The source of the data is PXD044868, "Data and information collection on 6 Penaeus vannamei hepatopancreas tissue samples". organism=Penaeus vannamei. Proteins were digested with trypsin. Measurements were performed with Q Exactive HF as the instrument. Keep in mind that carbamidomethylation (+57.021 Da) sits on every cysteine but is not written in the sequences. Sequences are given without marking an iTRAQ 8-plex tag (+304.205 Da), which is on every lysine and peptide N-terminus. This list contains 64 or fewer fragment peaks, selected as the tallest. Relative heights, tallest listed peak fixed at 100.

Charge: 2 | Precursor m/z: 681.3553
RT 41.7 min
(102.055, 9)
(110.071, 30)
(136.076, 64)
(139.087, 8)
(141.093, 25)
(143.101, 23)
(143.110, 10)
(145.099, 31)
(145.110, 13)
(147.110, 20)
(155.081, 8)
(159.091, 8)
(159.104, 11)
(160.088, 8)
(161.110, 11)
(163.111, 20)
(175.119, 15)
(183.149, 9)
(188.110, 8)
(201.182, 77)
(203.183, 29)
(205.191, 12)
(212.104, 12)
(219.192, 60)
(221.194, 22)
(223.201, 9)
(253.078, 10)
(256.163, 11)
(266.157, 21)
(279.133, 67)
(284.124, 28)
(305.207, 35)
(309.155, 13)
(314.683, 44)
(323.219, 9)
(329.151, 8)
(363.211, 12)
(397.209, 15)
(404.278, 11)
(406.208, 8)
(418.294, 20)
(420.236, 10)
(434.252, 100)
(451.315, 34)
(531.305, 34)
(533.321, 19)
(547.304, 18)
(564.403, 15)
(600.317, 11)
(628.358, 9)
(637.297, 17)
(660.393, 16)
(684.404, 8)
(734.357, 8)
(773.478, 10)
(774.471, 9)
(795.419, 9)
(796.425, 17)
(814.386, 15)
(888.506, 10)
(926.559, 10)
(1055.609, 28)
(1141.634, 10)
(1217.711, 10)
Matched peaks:
y2 +YF: 329.15
y5 +PPN: 637.30
y6 +P: 734.36
b1 +E: 434.25
b2 +P: 531.31
b3 +P: 628.36
y7-NH3: 814.39
immonium E: 102.06
immonium Y: 136.08
Best match: EPPPPPNYF
Confidence in the match: 98%
Elemental formula: C59[13C]7H92N13[15N]O17; Calculated monoisotopic mass: 1360.6970 Da; Precursor mass error: -0.7 ppm; Share of listed intensity explained: 20%; Protein's organism: Penaeus vannamei; Precursor neutral mass: 1360.696 Da